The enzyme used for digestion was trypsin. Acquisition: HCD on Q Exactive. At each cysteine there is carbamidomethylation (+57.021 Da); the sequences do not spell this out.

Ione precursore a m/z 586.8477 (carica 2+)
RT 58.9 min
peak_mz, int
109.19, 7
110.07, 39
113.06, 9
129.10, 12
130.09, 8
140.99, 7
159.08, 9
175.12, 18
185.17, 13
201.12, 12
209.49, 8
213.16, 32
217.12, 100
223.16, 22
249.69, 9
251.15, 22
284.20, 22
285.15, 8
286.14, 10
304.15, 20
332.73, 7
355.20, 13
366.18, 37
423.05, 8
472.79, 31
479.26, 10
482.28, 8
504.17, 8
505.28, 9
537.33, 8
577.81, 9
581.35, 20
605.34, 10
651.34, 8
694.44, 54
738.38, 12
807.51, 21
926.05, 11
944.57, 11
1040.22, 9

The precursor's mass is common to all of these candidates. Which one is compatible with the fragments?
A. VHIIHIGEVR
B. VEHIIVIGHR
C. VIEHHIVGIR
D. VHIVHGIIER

The answer is VEHIIVIGHR, option B. Series b and y, matched ions: 1 for A, 9 for B, 4 for C and 1 for D.

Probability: 0.99
Matched peaks: immonium H at 110.07; y1 at 175.12; a2 at 201.12; b3 at 366.18; y8++ at 472.79; b4 at 479.26; y4 at 482.28; y5 at 581.35; y6 at 694.44; y7 at 807.51; y8 at 944.57